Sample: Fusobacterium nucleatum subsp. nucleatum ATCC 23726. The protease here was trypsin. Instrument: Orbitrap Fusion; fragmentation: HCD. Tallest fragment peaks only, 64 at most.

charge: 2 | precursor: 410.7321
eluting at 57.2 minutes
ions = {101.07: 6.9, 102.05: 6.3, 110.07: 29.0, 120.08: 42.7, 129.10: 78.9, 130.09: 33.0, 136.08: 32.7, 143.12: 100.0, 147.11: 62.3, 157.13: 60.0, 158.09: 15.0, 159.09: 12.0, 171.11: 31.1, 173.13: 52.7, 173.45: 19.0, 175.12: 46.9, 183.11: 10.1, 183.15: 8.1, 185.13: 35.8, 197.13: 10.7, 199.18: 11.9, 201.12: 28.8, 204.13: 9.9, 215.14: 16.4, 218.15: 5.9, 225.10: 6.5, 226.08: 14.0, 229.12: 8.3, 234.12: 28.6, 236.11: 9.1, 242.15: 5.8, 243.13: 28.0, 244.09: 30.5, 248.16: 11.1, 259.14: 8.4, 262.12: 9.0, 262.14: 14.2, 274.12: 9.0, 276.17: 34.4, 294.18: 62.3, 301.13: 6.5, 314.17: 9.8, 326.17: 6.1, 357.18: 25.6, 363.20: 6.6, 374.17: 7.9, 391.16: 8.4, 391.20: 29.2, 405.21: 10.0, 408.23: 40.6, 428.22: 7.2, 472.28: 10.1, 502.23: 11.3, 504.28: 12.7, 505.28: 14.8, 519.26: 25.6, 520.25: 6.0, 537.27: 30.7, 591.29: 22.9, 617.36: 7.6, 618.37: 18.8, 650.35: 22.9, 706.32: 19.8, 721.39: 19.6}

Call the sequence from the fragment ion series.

The precursor, m/z 410.7321 with charge state 2+, has neutral mass 819.450 Da.

Starting from water plus a proton (19.018), the y series reads from the C-terminus:
y1 147.11: +128.09 = K
y2 294.18: +147.07 = F
y3 408.23: +114.05 = N
y4 537.27: +129.04 = E
y5 650.35: +113.08 = L/I
y6 721.39: +71.04 = A
Remainder from the last y ion to MH+: 99.07 = V

The matched sequence, VAIENFK, has a theoretical mass of 819.449 Da. The masses do not tell L from I, so that choice is not read from the ladders.

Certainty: 0.99
Peak identities: 102.05: imm. E | 120.08: imm. F | 129.10: y(1)-H2O | 130.09: y(1)-NH3 | 143.12: a(2) | 147.11: y(1) | 171.11: b(2) | 294.18: y(2) | 314.17: AIE internal | 357.18: IEN internal | 391.16: ENF internal | 391.20: y(3)-NH3 | 408.23: y(3) | 428.22: AIEN internal | 519.26: y(4)-H2O | 520.25: y(4)-NH3 | 537.27: y(4) | 650.35: y(5) | 721.39: y(6)